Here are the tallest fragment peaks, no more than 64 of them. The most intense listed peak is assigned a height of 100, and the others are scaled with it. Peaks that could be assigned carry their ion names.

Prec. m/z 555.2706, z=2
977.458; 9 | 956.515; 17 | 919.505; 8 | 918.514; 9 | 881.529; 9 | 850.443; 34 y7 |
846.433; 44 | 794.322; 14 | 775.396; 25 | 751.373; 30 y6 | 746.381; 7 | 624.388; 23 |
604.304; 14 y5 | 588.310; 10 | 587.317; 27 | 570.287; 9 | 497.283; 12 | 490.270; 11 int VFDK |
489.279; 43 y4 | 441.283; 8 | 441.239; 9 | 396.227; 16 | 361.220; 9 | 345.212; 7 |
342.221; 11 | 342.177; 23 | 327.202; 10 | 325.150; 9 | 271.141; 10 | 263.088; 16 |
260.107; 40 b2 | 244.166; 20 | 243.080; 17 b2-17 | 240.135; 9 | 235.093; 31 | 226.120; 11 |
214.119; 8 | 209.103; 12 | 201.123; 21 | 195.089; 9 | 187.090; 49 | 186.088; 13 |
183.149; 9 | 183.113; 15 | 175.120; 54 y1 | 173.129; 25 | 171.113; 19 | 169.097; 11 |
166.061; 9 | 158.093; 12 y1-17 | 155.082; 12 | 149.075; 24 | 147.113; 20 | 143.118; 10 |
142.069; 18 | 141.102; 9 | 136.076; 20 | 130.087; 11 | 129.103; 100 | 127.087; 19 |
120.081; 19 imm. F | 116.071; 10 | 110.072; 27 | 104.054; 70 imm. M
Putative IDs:
- MQVFDKGER (0.90)
Formula: C47H76N14O15S; Calculated monoisotopic mass: 1108.5335 Da; Precursor mass error: -6.2 ppm; Share of listed intensity explained: 28%; From protein: Large ribosomal subunit protein mL38 (mrpl35, Q7RXV8); Residues: 263-271; Protein's organism: Neurospora crassa; Precursor neutral mass: 1108.527 Da; Order taken from the database: M1-Q2, K6-E8

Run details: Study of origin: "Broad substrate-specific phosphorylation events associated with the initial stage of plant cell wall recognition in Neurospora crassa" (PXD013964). The analysed material came from Neurospora crassa. Recorded for this sample: strain: FGSC 2489; genotype: wild type; medium: Vogel's salts, pre-grown on 2% sucrose; treatment: D-xylose; dose: 2 mM; time: 2 minute. The peptides result from digestion with trypsin. Data acquired on Q Exactive.